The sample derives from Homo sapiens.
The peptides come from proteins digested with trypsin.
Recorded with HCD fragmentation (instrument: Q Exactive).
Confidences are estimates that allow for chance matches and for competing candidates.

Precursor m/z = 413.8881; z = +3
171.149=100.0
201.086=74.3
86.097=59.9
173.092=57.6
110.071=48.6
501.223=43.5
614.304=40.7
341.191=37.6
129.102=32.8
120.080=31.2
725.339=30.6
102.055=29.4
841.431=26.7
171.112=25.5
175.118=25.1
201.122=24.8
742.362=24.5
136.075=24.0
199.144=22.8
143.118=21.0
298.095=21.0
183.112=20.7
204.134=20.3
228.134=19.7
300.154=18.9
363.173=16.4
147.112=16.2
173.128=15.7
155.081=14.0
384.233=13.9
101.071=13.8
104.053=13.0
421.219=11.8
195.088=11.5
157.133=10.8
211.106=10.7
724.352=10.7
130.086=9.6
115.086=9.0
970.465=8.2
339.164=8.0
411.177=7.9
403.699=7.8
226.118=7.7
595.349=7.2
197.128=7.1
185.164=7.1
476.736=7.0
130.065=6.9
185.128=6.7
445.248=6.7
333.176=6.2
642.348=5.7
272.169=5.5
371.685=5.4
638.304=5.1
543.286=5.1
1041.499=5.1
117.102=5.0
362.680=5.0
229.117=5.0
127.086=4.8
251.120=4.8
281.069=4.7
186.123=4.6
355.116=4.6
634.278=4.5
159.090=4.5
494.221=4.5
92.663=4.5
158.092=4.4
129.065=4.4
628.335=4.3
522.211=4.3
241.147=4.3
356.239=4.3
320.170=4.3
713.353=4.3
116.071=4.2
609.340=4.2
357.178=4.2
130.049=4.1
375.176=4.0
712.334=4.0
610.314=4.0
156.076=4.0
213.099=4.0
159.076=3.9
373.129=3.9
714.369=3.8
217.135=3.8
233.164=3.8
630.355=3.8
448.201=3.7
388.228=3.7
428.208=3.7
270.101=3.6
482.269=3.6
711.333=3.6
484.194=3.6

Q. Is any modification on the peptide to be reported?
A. Yes. Modification(s): carbamidomethylation on C8.

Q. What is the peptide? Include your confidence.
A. VVAEVQIC[Carbamidomethyl]HGK
Certainty: high, 99%

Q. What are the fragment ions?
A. [(86.097, "immonium L/I"), (101.071, "immonium Q"), (102.055, "immonium E"), (110.071, "immonium H"), (129.102, "y1-H2O"), (130.086, "y1-NH3"), (147.112, "y1"), (171.149, "a2"), (186.123, "y2-H2O"), (199.144, "b2"), (204.134, "y2"), (300.154, "VAE internal"), (339.164, "EVQ-H2O internal"), (341.191, "y3"), (355.116, "C[Carbamidomethyl]HG internal"), (357.178, "EVQ internal"), (363.173, "y6-NH3++"), (371.685, "y6++"), (411.177, "IC[Carbamidomethyl]H internal"), (421.219, "y7++"), (476.736, "y8-H2O++"), (484.194, "y4-NH3"), (501.223, "y4"), (614.304, "y5"), (725.339, "y6-NH3"), (742.362, "y6"), (841.431, "y7"), (970.465, "y8")]

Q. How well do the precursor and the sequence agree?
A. The m/z calculates to 413.8887, so the error is -1.3 ppm.

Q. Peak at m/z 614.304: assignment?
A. What appears at m/z 614.304 is y5, namely the last 5 residues (ICHGK), charge 1+.